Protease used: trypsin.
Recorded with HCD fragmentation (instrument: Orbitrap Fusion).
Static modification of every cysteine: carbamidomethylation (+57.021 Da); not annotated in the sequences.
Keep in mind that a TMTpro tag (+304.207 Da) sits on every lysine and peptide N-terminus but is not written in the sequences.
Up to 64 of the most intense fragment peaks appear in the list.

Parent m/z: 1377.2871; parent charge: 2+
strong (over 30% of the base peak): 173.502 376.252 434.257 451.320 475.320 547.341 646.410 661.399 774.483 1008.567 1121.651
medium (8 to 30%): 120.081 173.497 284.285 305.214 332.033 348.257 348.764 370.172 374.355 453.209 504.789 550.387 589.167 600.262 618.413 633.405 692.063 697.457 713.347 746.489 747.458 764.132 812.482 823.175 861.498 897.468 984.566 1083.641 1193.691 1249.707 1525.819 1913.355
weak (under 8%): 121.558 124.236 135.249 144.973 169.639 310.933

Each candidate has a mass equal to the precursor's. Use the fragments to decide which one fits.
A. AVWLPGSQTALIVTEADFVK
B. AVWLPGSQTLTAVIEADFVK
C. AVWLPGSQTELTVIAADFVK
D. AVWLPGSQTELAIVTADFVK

D: AVWLPGSQTELAIVTADFVK.

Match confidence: 99%
Fragment matches:
120.081: imm. F
305.214: intact tag
348.257: a1
370.172: int PGSQ
376.252: b1
451.320: y1
475.320: b2
550.387: y2
600.262: int PGSQTE
633.405: a3
661.399: b3
697.457: y3
746.489: a4
774.483: b4
812.482: y4
984.566: y6
1083.641: y7